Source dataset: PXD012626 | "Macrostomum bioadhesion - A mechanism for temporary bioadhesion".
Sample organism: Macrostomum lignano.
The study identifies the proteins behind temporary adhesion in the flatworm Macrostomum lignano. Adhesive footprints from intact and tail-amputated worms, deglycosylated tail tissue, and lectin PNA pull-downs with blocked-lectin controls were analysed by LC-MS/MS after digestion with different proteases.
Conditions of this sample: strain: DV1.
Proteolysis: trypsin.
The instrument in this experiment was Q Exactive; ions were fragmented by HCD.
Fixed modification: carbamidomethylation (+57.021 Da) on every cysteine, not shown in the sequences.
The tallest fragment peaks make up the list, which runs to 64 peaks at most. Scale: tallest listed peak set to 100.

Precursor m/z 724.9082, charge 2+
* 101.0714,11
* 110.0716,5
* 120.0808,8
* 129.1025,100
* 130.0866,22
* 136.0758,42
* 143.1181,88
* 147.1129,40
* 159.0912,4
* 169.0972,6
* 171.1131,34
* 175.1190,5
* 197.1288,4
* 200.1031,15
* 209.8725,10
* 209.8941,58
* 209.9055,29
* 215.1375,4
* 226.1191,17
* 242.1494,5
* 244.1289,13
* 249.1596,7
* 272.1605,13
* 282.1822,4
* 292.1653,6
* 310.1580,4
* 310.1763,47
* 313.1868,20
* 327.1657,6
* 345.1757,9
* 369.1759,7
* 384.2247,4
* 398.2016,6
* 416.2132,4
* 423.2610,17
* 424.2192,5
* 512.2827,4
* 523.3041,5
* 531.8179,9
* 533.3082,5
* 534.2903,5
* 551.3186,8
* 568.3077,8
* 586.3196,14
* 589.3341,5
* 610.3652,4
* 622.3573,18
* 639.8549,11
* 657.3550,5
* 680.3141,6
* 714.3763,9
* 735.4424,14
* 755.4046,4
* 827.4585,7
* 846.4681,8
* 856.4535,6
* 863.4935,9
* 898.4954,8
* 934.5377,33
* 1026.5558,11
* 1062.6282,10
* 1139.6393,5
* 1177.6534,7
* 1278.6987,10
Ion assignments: 147.1129 = y1 +K, 310.1763 = y2 +Y, 423.2610 = y3 +L, 551.3186 = y4 +Q, 622.3573 = y5 +A, 735.4424 = y6 +L, 863.4935 = y7 +Q, 934.5377 = y8 +A, 1062.6282 = y9 +K, 531.8179 = y9^2, 1177.6534 = y10 +D, 589.3341 = y10^2, 1278.6987 = y11 +T, 639.8549 = y11^2, 171.1131 = b2 +GI, 272.1605 = b3 +T, 586.3196 = b6 +DKA, 714.3763 = b7 +Q, 827.4585 = b8 +L, 898.4954 = b9 +A, 1026.5558 = b10 +Q, 1139.6393 = b11 +L, 129.1025 = y1-H2O, 130.0866 = y1-NH3, 292.1653 = y2-H2O, 533.3082 = y4-H2O, 534.2903 = y4-NH3, 846.4681 = y7-NH3, 523.3041 = y9-NH3^2, 369.1759 = b4-H2O, 568.3077 = b6-H2O, 143.1181 = a2, 197.1288 = int(IT-H2O), 200.1031 = int(AQ), 215.1375 = int(IT), 242.1494 = int(QL), 244.1289 = int(DK), 313.1868 = int(AQL), 327.1657 = int(TDK-H2O), 345.1757 = int(TDK), 384.2247 = int(AQLA), 416.2132 = int(TDKA), 101.0714 = Imm-Q, 136.0758 = Imm-Y
Best candidate: GITDKAQLAQLYK - 99%
Monoisotopic mass: 1447.8035 Da; Intensity explained: 79%; Bond coverage: 11 of 12; Order taken from the database: G1-I2